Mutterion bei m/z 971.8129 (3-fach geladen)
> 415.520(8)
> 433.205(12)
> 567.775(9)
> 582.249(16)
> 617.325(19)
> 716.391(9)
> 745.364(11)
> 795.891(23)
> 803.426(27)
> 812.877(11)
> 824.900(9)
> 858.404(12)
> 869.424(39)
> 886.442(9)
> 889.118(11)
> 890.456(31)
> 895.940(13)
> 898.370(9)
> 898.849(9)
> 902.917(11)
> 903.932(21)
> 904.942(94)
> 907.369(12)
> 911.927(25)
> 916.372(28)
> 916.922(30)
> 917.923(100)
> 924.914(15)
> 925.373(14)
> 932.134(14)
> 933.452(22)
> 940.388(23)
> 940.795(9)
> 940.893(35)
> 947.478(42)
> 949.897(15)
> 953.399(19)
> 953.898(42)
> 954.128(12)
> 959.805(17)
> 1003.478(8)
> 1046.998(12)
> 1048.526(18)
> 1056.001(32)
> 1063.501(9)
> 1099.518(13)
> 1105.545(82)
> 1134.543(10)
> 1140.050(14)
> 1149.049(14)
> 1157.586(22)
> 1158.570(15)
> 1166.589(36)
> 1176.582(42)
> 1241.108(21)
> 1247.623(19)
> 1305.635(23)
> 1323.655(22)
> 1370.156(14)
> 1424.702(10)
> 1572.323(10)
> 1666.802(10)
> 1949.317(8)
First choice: unidentified
Measured neutral mass: 2912.417 Da

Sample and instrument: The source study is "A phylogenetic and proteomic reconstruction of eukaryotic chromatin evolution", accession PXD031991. Sample conditions: organism: Acanthamoeba castellanii; extract: acid-extracted histones. Enzymatic digestion was performed using trypsin. Instrument: Orbitrap Fusion Lumos, CID.